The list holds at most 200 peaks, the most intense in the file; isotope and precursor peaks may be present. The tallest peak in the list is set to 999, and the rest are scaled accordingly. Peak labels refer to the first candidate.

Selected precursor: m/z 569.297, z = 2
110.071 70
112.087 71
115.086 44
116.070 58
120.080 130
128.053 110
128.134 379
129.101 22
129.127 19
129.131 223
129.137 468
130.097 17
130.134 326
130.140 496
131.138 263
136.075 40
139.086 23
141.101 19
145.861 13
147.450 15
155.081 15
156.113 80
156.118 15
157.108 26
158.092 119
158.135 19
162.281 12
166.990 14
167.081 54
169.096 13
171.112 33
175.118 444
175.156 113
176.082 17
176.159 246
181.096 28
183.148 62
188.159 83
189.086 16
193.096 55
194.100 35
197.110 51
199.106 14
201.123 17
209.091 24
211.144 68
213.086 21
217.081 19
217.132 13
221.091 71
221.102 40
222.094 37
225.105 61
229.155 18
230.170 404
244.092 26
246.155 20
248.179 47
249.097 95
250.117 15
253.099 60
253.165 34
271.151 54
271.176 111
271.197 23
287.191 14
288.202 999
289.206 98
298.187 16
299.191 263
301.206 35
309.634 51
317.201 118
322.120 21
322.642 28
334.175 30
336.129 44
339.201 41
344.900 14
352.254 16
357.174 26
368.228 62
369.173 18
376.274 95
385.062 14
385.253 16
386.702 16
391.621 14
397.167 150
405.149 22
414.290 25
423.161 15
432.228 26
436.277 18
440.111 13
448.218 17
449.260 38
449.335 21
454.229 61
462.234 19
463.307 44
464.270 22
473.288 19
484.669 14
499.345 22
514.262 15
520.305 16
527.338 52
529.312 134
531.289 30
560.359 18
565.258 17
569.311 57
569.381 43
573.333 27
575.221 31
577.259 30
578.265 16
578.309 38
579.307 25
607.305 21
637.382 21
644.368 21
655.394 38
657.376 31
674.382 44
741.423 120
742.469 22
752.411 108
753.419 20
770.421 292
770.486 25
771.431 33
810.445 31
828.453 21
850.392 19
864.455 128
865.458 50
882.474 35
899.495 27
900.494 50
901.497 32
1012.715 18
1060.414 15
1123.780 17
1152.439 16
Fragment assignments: y1 175.118; y2 288.202; y4 531.289; y5 644.368; y6 741.423; b1 397.167; b3 607.305; b5 850.392; y1-18 157.108; y1-17 158.092; y2-17 271.176; y4-17 514.262; b4-98 637.382; b5-98 752.411; a1 369.173; prec-98^2 520.305; int(PLQ) 339.201; int(LQD) 357.174; int(PLQD) 454.229; R-17 immonium 112.087; tag ion 230.170; tag reporter 128.134; tag reporter 129.127; tag reporter 129.131; tag reporter 129.137; tag reporter 130.134; tag reporter 130.140; tag reporter 131.138; y2 iso1 289.206; b5-98 iso1 753.419
Candidates:
1. (tmt)-S(ph)PLQDLR (prob. 0.99)
Mods: a TMT 6/10/11-plex tag on the N-terminus and phosphorylation on S1 | Calculated mass: 1136.5794 Da | Intensity explained: 51% | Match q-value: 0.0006 | Protein match: Outer kinetochore KNL1 complex subunit KNL1 (KNL1, Q8NG31) | Stretches of unproven order: Q4-D5

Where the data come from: Source organism: Homo sapiens. Sample details: strain: KKU-100; material: biliary tract cancer cells; extract: IMAC phosphopeptide enrichment. Protease used: trypsin. The instrument used was Q Exactive.